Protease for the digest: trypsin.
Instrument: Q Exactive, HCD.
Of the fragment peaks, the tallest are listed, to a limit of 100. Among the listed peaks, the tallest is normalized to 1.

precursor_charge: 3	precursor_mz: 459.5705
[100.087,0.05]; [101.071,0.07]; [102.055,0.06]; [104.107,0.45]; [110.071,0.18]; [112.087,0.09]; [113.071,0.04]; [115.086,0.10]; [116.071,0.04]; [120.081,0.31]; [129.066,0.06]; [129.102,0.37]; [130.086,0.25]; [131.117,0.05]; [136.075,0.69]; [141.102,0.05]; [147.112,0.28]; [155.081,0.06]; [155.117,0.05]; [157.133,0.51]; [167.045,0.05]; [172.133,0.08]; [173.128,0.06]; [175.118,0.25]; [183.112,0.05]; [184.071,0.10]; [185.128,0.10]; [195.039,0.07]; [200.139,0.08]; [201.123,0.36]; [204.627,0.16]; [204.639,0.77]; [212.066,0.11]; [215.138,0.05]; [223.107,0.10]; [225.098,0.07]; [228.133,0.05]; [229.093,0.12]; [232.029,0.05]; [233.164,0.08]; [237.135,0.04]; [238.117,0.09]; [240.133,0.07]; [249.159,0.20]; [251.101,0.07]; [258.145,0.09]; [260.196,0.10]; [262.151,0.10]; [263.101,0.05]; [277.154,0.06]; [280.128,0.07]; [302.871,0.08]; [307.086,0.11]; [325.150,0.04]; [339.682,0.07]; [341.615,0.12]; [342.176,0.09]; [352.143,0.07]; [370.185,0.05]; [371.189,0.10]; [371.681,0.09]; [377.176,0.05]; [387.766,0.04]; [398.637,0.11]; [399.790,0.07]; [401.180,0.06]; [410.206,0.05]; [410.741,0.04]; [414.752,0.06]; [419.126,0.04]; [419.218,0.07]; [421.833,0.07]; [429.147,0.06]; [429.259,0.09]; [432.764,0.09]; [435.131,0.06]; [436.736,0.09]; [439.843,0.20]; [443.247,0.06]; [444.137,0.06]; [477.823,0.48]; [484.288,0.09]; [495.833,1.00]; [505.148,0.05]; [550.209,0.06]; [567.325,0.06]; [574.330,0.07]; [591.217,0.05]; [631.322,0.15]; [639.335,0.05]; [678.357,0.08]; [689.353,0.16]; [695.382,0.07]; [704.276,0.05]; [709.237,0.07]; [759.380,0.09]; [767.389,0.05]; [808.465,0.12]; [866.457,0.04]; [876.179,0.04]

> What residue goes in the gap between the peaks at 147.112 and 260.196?
The spacing of 113.084 matches leucine or isoleucine (L/I), whose residue mass is 113.084.

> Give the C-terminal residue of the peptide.
It is lysine (K).

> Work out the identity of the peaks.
{"y1 +K": 147.11, "y2 +L": 260.20, "y4 +SH": 484.29, "y5 +M[+15.9949]": 631.32, "y6 +Q": 759.38, "y7(2+) +L": 436.74, "b2 +NN": 229.09, "b3 +L": 342.18, "y1-H2O": 129.10, "y1-NH3": 130.09, "y5-CH4SO": 567.33, "y6-CH4SO": 695.38, "y6-H2O(2+)": 371.19, "y6-NH3(2+)": 371.68, "y7-CH4SO": 808.47, "b2-NH3": 212.07, "b3-NH3": 325.15, "imm Q": 101.07, "imm H": 110.07, "imm Y": 136.08}

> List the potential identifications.
NNLYLQM[+15.9949]SHLK (99%)

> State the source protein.
Immunoglobulin heavy variable 5-4 (Ighv5-4, A0A075B5P9), residues 96 to 106; number of other genes with the same peptide: 3.

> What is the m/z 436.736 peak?
At m/z 436.736 the ion is y7(2+), which denotes the last 7 residues (LQMSHLK), charge 2+.